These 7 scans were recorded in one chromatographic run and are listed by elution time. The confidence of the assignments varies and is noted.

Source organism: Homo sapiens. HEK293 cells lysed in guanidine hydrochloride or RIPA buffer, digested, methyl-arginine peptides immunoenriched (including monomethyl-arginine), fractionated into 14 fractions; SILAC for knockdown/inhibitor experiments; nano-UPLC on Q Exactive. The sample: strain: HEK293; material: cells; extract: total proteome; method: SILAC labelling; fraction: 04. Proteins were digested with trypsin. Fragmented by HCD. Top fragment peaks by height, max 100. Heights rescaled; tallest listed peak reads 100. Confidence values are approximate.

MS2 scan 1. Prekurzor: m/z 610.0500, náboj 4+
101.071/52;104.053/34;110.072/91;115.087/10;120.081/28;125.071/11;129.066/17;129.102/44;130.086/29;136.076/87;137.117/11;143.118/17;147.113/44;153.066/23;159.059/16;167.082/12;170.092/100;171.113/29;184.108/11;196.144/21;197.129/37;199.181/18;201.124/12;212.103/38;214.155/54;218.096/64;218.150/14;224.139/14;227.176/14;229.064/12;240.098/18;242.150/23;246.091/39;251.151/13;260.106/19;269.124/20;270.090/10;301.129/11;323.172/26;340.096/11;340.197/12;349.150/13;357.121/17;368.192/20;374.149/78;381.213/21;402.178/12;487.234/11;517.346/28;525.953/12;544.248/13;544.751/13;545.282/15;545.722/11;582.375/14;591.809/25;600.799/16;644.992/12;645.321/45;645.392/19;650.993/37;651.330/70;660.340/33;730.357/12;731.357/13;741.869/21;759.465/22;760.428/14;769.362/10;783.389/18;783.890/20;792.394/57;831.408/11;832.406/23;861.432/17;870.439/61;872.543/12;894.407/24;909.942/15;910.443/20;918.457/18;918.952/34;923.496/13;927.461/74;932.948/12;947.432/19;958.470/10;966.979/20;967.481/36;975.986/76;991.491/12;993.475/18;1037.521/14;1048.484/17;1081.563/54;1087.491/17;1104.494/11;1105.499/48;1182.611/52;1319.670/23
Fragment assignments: {"147.11": "y1", "517.35": "y4", "760.43": "y6", "923.50": "y7", "1081.56": "y9", "1182.61": "y10", "591.81": "y10^2", "1319.67": "y11", "660.34": "y11^2", "741.87": "y12^2", "792.39": "y13^2", "870.44": "y15^2", "927.46": "y16^2", "975.99": "y17^2", "650.99": "y17^3", "246.09": "b2", "374.15": "b3", "487.23": "b4", "129.10": "y1-H2O", "130.09": "y1-NH3", "651.33": "y11-H2O^2", "783.39": "y13-H2O^2", "861.43": "y15-H2O^2", "918.46": "y16-H2O^2", "918.95": "y16-NH3^2", "966.98": "y17-H2O^2", "967.48": "y17-NH3^2", "229.06": "b2-NH3", "357.12": "b3-NH3", "894.41": "b16-H2O^2", "218.10": "a2", "184.11": "int(PN-CO)", "201.12": "int(VT)", "212.10": "int(PN)", "214.16": "int(QL-CO)", "242.15": "int(QL)", "260.11": "int(MQ)", "269.12": "int(PNG)", "301.13": "int(YH)", "368.19": "int(PNGV)", "402.18": "int(TYH)", "101.07": "imm. Q", "104.05": "imm. M", "110.07": "imm. H", "136.08": "imm. Y", "783.89": "y13-H2O^2 13C"}
Call: NMQLPNGVTYHTGTYQDRLTK
Confidence in the match: fairly high, 90%

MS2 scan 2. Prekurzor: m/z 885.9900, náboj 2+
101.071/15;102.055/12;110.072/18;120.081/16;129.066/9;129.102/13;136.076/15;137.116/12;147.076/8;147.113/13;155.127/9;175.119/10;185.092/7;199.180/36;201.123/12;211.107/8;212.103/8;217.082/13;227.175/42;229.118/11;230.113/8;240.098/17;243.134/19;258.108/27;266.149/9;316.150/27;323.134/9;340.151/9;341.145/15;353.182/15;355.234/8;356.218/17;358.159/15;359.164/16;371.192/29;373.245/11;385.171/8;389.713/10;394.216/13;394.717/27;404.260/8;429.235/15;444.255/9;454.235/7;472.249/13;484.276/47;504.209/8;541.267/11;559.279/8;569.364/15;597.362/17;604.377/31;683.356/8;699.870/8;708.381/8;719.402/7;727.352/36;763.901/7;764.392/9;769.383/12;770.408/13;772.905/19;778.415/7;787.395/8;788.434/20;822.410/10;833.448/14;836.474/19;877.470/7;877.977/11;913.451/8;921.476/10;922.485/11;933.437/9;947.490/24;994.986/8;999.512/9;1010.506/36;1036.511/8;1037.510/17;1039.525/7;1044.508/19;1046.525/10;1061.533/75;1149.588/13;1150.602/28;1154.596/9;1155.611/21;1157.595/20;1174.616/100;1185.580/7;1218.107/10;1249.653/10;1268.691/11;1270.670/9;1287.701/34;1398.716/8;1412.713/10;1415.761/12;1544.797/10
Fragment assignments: {"147.11": "y1", "404.26": "y3", "604.38": "y5", "719.40": "y6", "833.45": "y7", "947.49": "y8", "1061.53": "y9", "1174.62": "y10", "1287.70": "y11", "1415.76": "y12", "708.38": "y12^2", "1544.80": "y13", "772.91": "y13^2", "227.18": "b2", "356.22": "b3", "484.28": "b4", "597.36": "b5", "129.10": "y1-H2O", "1044.51": "y9-NH3", "1157.60": "y10-NH3", "1270.67": "y11-NH3", "699.87": "y12-NH3^2", "763.90": "y13-H2O^2", "764.39": "y13-NH3^2", "1149.59": "b10-H2O", "199.18": "a2", "569.36": "a5", "877.47": "precursor-NH3^2", "316.15": "int(DSL)", "353.18": "int(LEQ-H2O)", "355.23": "int(QIL)", "371.19": "int(LEQ)", "101.07": "imm. Q", "102.06": "imm. E", "877.98": "precursor-NH3^2 13C"}
Call: LLEQILNNNDSLTRK
Confidence in the match: high, 99%

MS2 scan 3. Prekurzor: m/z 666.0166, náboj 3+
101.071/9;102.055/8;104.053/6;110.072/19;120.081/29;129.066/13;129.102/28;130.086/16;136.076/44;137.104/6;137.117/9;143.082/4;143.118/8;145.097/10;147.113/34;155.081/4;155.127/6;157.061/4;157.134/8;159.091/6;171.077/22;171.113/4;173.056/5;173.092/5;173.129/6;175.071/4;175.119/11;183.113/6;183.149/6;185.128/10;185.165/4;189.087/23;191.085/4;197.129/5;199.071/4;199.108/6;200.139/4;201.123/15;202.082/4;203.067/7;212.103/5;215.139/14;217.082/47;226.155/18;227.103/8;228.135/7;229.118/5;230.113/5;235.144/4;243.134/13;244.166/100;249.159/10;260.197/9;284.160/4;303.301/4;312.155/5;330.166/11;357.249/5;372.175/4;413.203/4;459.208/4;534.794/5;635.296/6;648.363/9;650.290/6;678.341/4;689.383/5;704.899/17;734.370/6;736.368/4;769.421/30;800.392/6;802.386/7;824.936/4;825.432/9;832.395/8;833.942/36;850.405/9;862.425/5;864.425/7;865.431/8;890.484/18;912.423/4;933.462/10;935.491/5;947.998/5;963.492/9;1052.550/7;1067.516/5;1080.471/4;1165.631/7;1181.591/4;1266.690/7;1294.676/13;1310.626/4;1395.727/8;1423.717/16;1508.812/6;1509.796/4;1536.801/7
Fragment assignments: {"147.11": "y1", "244.17": "y2", "357.25": "y3", "534.79": "y10^2", "648.36": "y12^2", "704.90": "y13^2", "769.42": "y14^2", "833.94": "y15^2", "890.48": "y16^2", "948.00": "y17^2", "217.08": "b2", "330.17": "b3", "459.21": "b4", "129.10": "y1-H2O", "130.09": "y1-NH3", "226.16": "y2-H2O", "824.94": "y15-H2O^2", "825.43": "y15-NH3^2", "199.07": "b2-H2O", "312.16": "b3-H2O", "189.09": "a2", "372.18": "int(LEE)", "102.06": "imm. E"}
Call: TDLEELNLGPRDANTLPK
Confidence in the match: high, 99%

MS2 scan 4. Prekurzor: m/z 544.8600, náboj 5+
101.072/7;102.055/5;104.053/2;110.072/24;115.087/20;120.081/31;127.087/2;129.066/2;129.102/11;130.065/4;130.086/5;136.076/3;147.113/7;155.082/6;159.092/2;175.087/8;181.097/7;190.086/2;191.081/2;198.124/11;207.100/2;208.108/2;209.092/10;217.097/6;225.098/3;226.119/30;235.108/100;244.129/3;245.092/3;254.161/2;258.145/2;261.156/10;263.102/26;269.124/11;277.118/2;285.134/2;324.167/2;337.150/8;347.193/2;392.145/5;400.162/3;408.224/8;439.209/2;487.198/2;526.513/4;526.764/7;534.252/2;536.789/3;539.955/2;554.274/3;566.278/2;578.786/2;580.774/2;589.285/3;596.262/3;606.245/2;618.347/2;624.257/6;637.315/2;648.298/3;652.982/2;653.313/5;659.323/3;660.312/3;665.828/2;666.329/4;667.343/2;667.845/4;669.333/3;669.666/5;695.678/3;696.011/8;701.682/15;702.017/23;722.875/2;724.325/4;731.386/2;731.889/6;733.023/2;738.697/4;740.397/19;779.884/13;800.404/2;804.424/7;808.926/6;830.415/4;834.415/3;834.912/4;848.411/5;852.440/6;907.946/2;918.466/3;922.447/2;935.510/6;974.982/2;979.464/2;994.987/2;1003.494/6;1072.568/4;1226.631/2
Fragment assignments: {"147.11": "y1", "261.16": "y2", "408.22": "y3", "660.31": "y5", "830.42": "y7", "1226.63": "y10", "740.40": "y12^2", "808.93": "y13^2", "852.44": "y14^2", "974.98": "y16^2", "1003.49": "y17^2", "669.33": "y17^3", "701.68": "y18^3", "263.10": "b2", "392.15": "b3", "129.10": "y1-H2O", "130.09": "y1-NH3", "244.13": "y2-NH3", "731.39": "y12-H2O^2", "731.89": "y12-NH3^2", "994.99": "y17-NH3^2", "245.09": "b2-H2O", "235.11": "a2", "127.09": "int(PG-CO)", "155.08": "int(PG)", "225.10": "int(SH)", "254.16": "int(PR)", "269.12": "int(PGN)", "277.12": "int(FE)", "285.13": "int(HF)", "400.16": "int(DHF)", "487.20": "int(PGNMS)", "624.26": "int(PGNMSH)", "102.06": "imm. E", "104.05": "imm. M", "110.07": "imm. H", "120.08": "imm. F", "159.09": "imm. W", "669.67": "y17^3 13C", "702.02": "y18^3 13C"}
Call: DFEPQ(deam)PGNMSHPRPWLGLDHFNK
Confidence in the match: medium, 75%
Other candidates: DFEPQPGNMSHPRPWLGLDHFNK via the M+1 peak (very low, 20%)
Deamidation and a 13C precursor both add about 1 Da.

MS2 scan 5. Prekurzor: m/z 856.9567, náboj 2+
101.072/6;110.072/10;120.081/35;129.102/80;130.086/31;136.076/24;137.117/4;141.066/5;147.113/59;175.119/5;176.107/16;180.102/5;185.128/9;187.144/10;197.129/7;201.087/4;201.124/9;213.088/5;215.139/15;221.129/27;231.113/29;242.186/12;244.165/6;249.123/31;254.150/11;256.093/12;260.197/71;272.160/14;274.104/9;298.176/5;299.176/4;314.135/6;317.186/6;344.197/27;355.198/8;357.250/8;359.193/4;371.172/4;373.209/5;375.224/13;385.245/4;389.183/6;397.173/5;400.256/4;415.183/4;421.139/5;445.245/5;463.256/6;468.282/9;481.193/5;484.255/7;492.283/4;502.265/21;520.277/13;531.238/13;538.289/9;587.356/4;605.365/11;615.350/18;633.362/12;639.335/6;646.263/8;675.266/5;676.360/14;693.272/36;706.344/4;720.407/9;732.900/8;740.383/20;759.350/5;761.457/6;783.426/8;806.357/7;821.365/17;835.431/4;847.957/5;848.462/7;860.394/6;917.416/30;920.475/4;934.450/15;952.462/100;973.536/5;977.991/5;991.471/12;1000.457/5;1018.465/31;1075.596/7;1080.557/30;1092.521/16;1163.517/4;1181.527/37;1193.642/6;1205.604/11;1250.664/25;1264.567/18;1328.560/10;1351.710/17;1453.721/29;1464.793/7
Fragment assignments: {"147.11": "y1", "260.20": "y2", "375.22": "y3", "538.29": "y4", "639.34": "y5", "740.38": "y6", "952.46": "y8", "1080.56": "y9", "1193.64": "y10", "1250.66": "y11", "1351.71": "y12", "676.36": "y12^2", "1464.79": "y13", "732.90": "y13^2", "783.43": "y14^2", "249.12": "b2", "463.26": "b4", "520.28": "b5", "633.36": "b6", "761.46": "b7", "973.54": "b9", "1453.72": "b13", "129.10": "y1-H2O", "130.09": "y1-NH3", "242.19": "y2-H2O", "934.45": "y8-H2O", "231.11": "b2-H2O", "344.20": "b3-H2O", "445.25": "b4-H2O", "502.27": "b5-H2O", "615.35": "b6-H2O", "221.13": "a2", "492.28": "a5", "605.37": "a6", "847.96": "precursor-H2O^2", "187.14": "int(TL-CO)", "197.13": "int(TL-H2O)", "213.09": "int(PD)", "215.14": "int(TL)", "254.15": "int(LTG-H2O)", "272.16": "int(LTG)", "314.14": "int(PDT)", "373.21": "int(TLTG)", "385.25": "int(LTGL)", "400.26": "int(TGLK)", "415.18": "int(PDTT)", "481.19": "int(DTTY)", "693.27": "int(PDTTYD)", "120.08": "imm. F", "136.08": "imm. Y", "848.46": "precursor-H2O^2 13C"}
Call: FTLTGLKPDTTYDIK
Confidence in the match: high, 99%

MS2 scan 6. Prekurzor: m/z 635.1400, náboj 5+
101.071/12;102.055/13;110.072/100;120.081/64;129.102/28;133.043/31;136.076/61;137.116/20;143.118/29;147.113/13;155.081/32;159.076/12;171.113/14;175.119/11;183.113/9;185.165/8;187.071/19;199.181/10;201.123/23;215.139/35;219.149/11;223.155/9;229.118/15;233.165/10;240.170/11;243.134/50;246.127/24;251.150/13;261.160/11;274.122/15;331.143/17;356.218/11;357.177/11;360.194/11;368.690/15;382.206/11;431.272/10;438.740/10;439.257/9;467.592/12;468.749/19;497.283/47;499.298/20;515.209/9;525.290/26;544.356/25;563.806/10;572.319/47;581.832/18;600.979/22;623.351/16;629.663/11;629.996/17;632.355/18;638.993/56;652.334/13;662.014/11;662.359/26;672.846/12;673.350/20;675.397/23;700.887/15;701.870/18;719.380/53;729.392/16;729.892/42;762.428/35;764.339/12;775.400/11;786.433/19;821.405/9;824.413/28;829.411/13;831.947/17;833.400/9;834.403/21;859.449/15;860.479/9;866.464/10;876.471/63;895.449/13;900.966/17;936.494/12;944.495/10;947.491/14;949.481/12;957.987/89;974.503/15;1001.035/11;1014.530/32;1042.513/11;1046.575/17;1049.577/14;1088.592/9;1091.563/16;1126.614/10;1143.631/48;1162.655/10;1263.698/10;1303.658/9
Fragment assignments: {"147.11": "y1", "431.27": "y3", "544.36": "y4", "675.40": "y5", "762.43": "y6", "876.47": "y7", "438.74": "y7^2", "1046.58": "y9", "1143.63": "y10", "572.32": "y10^2", "251.15": "b2", "368.69": "b6^2", "246.13": "b6^3", "936.49": "b8", "468.75": "b8^2", "1049.58": "b9", "525.29": "b9^2", "1162.66": "b10", "581.83": "b10^2", "1263.70": "b11", "632.36": "b11^2", "700.89": "b12^2", "467.59": "b12^3", "900.97": "b16^2", "600.98": "b16^3", "957.99": "b17^2", "638.99": "b17^3", "1014.53": "b18^2", "1091.56": "b20^2", "129.10": "y1-H2O", "859.45": "y7-NH3", "563.81": "y10-NH3^2", "623.35": "b11-H2O^2", "949.48": "b17-NH3^2", "223.16": "a2", "143.12": "int(IG-CO)", "155.08": "int(PG)", "171.11": "int(IG)", "183.11": "int(SI-H2O)", "201.12": "int(SI)", "215.14": "int(LT)", "229.12": "int(LD)", "382.21": "int(NLPG)", "101.07": "imm. Q", "110.07": "imm. H"}
Call: HLDRVDSILLTHIGDDNLPGINSMLQRK via the M+1 peak
Confidence in the match: fairly high, 90%

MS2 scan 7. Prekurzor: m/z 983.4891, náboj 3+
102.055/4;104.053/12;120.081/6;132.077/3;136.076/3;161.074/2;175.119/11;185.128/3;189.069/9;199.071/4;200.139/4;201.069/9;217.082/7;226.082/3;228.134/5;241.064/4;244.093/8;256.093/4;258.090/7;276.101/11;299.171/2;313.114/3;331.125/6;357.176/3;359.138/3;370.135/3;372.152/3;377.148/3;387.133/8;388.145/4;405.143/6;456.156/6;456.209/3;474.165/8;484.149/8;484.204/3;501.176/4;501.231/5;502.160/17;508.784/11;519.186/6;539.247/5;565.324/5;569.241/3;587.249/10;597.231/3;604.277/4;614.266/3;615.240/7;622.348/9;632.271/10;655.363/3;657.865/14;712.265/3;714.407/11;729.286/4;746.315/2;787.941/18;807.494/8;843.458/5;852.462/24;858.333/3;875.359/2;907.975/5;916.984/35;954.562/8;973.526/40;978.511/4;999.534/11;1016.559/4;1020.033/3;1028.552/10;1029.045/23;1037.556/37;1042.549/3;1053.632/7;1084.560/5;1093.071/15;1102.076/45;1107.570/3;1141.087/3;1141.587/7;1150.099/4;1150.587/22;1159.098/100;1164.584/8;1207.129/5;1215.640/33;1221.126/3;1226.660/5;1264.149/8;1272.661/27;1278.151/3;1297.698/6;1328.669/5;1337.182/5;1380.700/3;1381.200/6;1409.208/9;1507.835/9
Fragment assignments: {"175.12": "y1", "1016.56": "y9", "508.78": "y9^2", "565.32": "y10^2", "622.35": "y11^2", "657.87": "y12^2", "714.41": "y13^2", "787.94": "y14^2", "852.46": "y15^2", "916.98": "y16^2", "973.53": "y17^2", "1037.56": "y18^2", "1102.08": "y19^2", "1159.10": "y20^2", "1215.64": "y21^2", "1272.66": "y22^2", "1337.18": "y23^2", "1380.70": "y24^2", "1409.21": "y25^2", "189.07": "b2", "276.10": "b3", "405.14": "b4", "519.19": "b5", "632.27": "b6", "746.32": "b7", "875.36": "b8", "655.36": "y5-NH3", "999.53": "y9-NH3", "1226.66": "y11-NH3", "1297.70": "y12-NH3", "843.46": "y15-H2O^2", "907.98": "y16-H2O^2", "1028.55": "y18-H2O^2", "1029.05": "y18-NH3^2", "1093.07": "y19-H2O^2", "1150.10": "y20-H2O^2", "1150.59": "y20-NH3^2", "1207.13": "y21-NH3^2", "1264.15": "y22-NH3^2", "1328.67": "y23-NH3^2", "258.09": "b3-H2O", "387.13": "b4-H2O", "501.18": "b5-H2O", "502.16": "b5-NH3", "614.27": "b6-H2O", "615.24": "b6-NH3", "729.29": "b7-NH3", "858.33": "b8-NH3", "161.07": "a2", "377.15": "a4", "604.28": "a6", "185.13": "int(LA)", "199.07": "int(SE-H2O)", "200.14": "int(NL-CO)", "217.08": "int(SE)", "226.08": "int(EN-H2O)", "228.13": "int(NL)", "244.09": "int(EN)", "299.17": "int(LAN)", "313.11": "int(SEN-H2O)", "331.13": "int(SEN)", "357.18": "int(ENL)", "372.15": "int(NEQ)", "388.15": "int(GSEN)", "102.06": "imm. E", "104.05": "imm. M", "120.08": "imm. F", "1381.20": "y24^2 13C"}
Call: MGSENLNEQLEEFLANIGTSVQNVRR
Confidence in the match: high, 99%